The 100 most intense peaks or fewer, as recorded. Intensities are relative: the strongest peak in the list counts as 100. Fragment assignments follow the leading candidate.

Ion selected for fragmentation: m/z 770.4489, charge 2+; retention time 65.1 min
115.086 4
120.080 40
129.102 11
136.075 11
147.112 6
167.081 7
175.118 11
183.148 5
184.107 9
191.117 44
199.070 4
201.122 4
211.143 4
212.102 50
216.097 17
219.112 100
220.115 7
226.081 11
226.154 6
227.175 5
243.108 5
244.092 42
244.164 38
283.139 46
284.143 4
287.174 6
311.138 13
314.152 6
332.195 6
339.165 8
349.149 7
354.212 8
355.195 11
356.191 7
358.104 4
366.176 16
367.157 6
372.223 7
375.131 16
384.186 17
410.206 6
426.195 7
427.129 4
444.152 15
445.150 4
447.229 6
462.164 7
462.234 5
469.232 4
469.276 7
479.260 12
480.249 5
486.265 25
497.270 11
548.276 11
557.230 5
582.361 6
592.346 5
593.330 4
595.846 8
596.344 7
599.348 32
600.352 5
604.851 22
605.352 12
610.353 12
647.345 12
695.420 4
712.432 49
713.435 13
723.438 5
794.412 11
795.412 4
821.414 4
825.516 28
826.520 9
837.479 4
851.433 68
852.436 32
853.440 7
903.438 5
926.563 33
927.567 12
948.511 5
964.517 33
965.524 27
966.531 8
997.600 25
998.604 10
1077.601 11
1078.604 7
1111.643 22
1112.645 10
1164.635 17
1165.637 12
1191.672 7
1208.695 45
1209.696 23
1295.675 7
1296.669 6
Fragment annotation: imm F = 120.080; y1-H2O = 129.102; y1 = 147.112; int LP-CO = 183.148; int PN-CO = 184.107; a2 = 191.117; int LP = 211.143; int PN = 212.102; b2 = 219.112; b2 13C = 220.115; y2-H2O = 226.154; int IL = 227.175; int NQ = 243.108; y2 = 244.164; int PNA = 283.139; int PNA 13C = 284.143; b3 = 332.195; y3-H2O = 354.212; y3-NH3 = 355.195; int LNQ = 356.191; y3 = 372.223; int PNAT = 384.186; int LLNQ = 469.276; y4 = 486.265; int PNATI = 497.270; y11-H2O(2+) = 595.846; y11-H2O(2+) 13C = 596.344; y5 = 599.348; y5 13C = 600.352; y11(2+) = 604.851; y11(2+) 13C = 605.352; int PNATIL = 610.353; y6 = 712.432; y6 13C = 713.435; y7 = 825.516; y7 13C = 826.520; y8 = 926.563; y8 13C = 927.567; y9 = 997.600; y9 13C = 998.604; y10 = 1111.643; y10 13C = 1112.645; y11-NH3 = 1191.672; y11 = 1208.695; y11 13C = 1209.696
Putative peptide: FALPNATILLNQPK (near certain)
Modified residues: none | Elemental formula: C72H118N18O19 | Precursor mass error: +0.8 ppm | Explained intensity: 59% | Backbone bonds with an ion: 12 of 13 | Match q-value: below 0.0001 | Protein match: ATP-dependent Clp protease proteolytic subunit (PTTT1_LOCUS45528, A0A8J9TC99) | Protein's organism: Phaeodactylum tricornutum | Measured neutral mass: 1538.883 Da
Apparently also in the isolation window: NEMSLIGFVTSNAR, charge 2, m/z 769.88; its peaks: y1 = 175.118; b2 = 244.092; b3 = 375.131; y4 = 447.229; b4 = 462.164; y5 = 548.276; y6 = 647.345; y7 = 794.412; y8 = 851.433; y9 = 964.517; y10 = 1077.601; y11 = 1164.635; y12 = 1295.675

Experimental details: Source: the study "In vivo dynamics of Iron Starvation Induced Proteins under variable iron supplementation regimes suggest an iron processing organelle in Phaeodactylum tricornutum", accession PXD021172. Derived from Phaeodactylum tricornutum. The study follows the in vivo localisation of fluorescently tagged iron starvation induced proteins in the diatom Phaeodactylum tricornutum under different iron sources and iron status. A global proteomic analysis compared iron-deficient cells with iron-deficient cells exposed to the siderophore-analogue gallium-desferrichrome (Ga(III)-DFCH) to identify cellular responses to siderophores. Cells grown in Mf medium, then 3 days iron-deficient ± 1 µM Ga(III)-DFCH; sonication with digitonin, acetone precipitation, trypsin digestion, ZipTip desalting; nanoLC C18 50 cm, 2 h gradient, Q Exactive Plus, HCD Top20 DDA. Sample conditions: material: cells. Enzymatic digestion was performed using trypsin. Which instrument? Q Exactive Plus.